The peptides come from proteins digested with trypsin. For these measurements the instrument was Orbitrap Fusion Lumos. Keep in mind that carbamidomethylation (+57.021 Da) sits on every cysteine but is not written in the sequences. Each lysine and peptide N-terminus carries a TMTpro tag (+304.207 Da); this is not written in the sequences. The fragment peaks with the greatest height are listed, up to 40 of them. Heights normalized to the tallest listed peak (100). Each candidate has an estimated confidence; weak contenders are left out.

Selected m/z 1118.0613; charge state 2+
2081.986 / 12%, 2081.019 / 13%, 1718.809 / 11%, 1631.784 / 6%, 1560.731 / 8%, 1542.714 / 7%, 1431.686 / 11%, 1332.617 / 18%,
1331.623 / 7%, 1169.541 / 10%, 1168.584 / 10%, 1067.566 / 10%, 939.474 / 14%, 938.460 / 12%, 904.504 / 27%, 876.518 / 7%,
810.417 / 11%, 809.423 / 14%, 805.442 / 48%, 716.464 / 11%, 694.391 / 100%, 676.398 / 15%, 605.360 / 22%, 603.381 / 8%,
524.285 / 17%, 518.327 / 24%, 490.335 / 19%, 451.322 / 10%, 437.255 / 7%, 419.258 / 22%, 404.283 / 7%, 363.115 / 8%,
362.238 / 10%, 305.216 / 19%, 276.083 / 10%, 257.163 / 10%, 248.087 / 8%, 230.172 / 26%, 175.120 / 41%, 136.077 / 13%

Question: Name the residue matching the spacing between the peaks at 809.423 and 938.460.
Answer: The gap amounts to 129.037; the matching residue is glutamate (E) at residue mass 129.043.

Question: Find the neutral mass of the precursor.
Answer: It comes to 2234.108 Da, via (m/z − 1.00728) × 2.

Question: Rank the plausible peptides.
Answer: GGVSAEVYTEEDAVSYVR (99%)

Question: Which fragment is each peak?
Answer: 136.08 (Y immonium), 175.12 (y1), 257.16 (y2-NH3), 305.22 (whole tag), 362.24 (b1), 419.26 (b2), 437.26 (y3), 490.34 (a3), 518.33 (b3), 524.29 (y4), 605.36 (b4), 676.40 (b5), 694.39 (y6), 805.44 (b6), 809.42 (y7), 876.52 (a7), 904.50 (b7), 938.46 (y8), 1067.57 (b8), 1331.62 (y11), 1542.71 (y13-NH3)

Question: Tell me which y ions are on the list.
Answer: y1, y3, y4, y6, y7, y8 and y11.

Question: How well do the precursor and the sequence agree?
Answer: Against the calculated m/z of 1118.0586, the error is +2.4 ppm.

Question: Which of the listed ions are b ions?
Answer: b1, b2, b3, b4, b5, b6, b7 and b8.

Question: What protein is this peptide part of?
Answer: cAMP-dependent protein kinase type I-beta regulatory subunit (Prkar1b, P12849), residues 98 to 115.